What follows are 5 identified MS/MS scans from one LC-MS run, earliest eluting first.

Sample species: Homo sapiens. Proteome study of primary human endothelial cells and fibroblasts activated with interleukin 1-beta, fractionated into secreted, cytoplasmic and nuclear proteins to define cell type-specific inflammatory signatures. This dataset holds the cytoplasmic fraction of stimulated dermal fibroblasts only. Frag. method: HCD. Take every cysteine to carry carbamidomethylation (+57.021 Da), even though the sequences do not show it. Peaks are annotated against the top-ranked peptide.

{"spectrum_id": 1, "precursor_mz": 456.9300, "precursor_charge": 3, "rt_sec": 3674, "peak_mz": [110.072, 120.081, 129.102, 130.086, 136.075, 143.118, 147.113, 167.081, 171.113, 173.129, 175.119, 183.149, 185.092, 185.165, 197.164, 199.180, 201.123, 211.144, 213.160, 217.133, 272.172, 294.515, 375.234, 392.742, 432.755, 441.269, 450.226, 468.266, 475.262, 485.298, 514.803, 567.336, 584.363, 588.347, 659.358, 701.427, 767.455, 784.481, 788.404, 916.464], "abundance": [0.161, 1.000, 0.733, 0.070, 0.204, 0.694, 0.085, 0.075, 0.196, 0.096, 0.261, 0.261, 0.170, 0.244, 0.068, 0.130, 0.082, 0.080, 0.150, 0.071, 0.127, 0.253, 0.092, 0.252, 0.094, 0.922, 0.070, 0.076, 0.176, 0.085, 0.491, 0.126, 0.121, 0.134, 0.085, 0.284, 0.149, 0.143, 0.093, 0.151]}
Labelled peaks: 175.119 = y1+, 272.172 = y2+, 485.298 = y4+, 584.363 = y5+, 784.481 = y7+, 392.742 = y7++, 441.269 = y8++, 514.803 = y9++, 468.266 = y4-NH3+, 567.336 = y5-NH3+, 767.455 = y7-NH3+, 432.755 = y8-NH3++, 143.118 = internal AV-CO, 167.081 = internal PS-H2O, 171.113 = internal AV, 173.129 = internal SI-CO, 185.092 = internal PS, 185.165 = internal IV-CO, 201.123 = internal SI, 213.160 = internal IV, 120.081 = imm(F)
Possible identities:
- (ac)-QAVFPSIVGRPR (confident, 99%)
Formula: C62H101N19O16; Error: +0.6 ppm; Bonds covered: 7 of 11; Measured neutral mass: 1367.768 Da

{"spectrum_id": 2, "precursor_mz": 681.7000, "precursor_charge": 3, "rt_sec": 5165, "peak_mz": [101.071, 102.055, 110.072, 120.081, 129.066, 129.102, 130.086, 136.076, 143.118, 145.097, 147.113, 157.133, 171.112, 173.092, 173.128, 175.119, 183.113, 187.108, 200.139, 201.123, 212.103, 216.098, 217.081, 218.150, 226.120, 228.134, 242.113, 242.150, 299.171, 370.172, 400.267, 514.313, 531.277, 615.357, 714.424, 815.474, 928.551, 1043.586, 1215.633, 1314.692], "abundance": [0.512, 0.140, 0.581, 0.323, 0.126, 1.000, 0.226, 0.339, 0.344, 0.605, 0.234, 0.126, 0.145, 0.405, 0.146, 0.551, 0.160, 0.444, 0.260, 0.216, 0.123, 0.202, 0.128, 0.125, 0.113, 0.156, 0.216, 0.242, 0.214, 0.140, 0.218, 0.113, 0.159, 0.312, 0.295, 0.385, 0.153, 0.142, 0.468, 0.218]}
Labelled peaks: 175.119 = y1+, 400.267 = y3+, 514.313 = y4+, 615.357 = y5+, 714.424 = y6+, 815.474 = y7+, 928.551 = y8+, 1043.586 = y9+, 1215.633 = y11+, 1314.692 = y12+, 173.092 = b2+, 242.113 = b3-H2O+, 370.172 = b5-H2O+, 145.097 = a2+, 216.098 = internal SAG, 242.150 = internal AGI, 299.171 = internal GIQ, 101.071 = imm(Q)
Possible identities:
- TASAGIQVVGDDLTVTNPKR isolated at M+1 (fairly confident, 90%)
Formula: C86H148N26O31; Bonds covered: 11 of 19; Measured neutral mass: 2042.078 Da (M+1 peak)

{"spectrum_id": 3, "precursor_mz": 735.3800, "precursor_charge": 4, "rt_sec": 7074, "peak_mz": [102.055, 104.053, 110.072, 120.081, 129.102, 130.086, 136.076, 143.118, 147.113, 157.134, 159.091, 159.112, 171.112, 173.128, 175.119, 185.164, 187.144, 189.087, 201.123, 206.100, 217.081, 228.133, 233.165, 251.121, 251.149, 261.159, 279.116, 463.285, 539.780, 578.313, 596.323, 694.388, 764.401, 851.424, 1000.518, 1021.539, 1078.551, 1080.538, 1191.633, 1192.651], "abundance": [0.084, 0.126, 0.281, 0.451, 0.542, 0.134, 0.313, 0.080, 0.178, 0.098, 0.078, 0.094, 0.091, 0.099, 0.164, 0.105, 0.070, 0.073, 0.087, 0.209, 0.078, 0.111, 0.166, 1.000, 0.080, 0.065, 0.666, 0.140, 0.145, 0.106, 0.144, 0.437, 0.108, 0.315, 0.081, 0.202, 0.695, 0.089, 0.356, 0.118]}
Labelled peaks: 147.113 = y1+, 463.285 = y4+, 578.313 = y5+, 851.424 = y7+, 1021.539 = y9+, 1078.551 = y10+, 539.780 = y10++, 1191.633 = y11+, 596.323 = y11++, 171.112 = b1+, 129.102 = y1-H2O+, 130.086 = y1-NH3+, 143.118 = a1+, 228.133 = internal IGG, 104.053 = imm(M), 120.081 = imm(F), 159.091 = imm(W)
Possible identities:
- (ac)-KINASKNQQDDGKMFIGGLSWDTSKK (fairly confident, 90%)
Formula: C127H204N36O42S; Error: +8.6 ppm; Bonds covered: 8 of 25; Measured neutral mass: 2937.491 Da

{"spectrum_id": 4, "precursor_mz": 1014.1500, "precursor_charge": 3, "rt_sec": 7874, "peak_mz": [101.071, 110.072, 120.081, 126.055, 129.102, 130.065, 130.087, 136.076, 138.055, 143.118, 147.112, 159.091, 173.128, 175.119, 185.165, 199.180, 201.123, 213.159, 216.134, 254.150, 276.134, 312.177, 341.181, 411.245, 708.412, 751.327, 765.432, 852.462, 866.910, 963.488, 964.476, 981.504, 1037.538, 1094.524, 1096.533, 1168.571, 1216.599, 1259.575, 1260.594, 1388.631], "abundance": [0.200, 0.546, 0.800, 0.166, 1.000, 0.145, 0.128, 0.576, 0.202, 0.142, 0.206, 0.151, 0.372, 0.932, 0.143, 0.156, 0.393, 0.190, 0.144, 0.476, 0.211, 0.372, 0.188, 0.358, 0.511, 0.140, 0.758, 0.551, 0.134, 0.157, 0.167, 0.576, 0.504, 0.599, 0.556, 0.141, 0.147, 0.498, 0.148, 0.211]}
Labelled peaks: 175.119 = y1+, 312.177 = y2+, 411.245 = y3+, 708.412 = y6+, 765.432 = y7+, 852.462 = y8+, 981.504 = y9+, 1096.533 = y10+, 1388.631 = y12+, 963.488 = y9-H2O+, 964.476 = y9-NH3+, 254.150 = b3-H2O+, 341.181 = b4-H2O+, 173.128 = internal SL-CO, 185.165 = internal IV-CO, 201.123 = internal SL, 213.159 = internal IV, 216.134 = internal SK, 276.134 = internal FQ, 101.071 = imm(Q), 110.072 = imm(H), 120.081 = imm(F), 136.076 = imm(Y), 159.091 = imm(W)
Possible identities:
- ASLSTFQQM(ox)WISKQEYDESGPSIVHR (fairly confident, 90%)
Formula: C133H202N36O44S; Error: -3.8 ppm; Bonds covered: 9 of 25; Measured neutral mass: 3039.428 Da

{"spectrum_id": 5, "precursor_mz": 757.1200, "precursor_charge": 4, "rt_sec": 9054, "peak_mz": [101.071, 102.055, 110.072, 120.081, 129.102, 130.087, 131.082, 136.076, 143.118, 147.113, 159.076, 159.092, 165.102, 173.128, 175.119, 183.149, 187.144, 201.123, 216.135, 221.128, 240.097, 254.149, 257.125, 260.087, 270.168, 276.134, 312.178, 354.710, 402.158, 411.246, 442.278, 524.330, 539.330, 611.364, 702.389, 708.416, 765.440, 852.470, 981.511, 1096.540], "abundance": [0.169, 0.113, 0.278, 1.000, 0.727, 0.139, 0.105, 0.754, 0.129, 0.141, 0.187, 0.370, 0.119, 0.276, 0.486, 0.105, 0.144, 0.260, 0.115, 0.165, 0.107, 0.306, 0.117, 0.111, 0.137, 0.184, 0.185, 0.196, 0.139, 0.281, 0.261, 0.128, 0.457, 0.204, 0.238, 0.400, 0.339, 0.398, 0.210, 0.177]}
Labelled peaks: 175.119 = y1+, 312.178 = y2+, 411.246 = y3+, 524.330 = y4+, 611.364 = y5+, 708.416 = y6+, 354.710 = y6++, 765.440 = y7+, 852.470 = y8+, 981.511 = y9+, 1096.540 = y10+, 159.076 = b2+, 254.149 = b3-H2O+, 131.082 = a2+, 173.128 = internal SL-CO, 201.123 = internal SL, 216.135 = internal SK, 257.125 = internal QQ, 276.134 = internal FQ, 101.071 = imm(Q), 102.055 = imm(E), 110.072 = imm(H), 120.081 = imm(F), 136.076 = imm(Y), 159.092 = imm(W)
Possible identities:
- ASLSTFQQMWISKQEYDESGPSIVHR isolated at M+1 (fairly confident, 90%)
Formula: C133H202N36O43S; Bonds covered: 11 of 25; Measured neutral mass: 3024.451 Da (M+1 peak)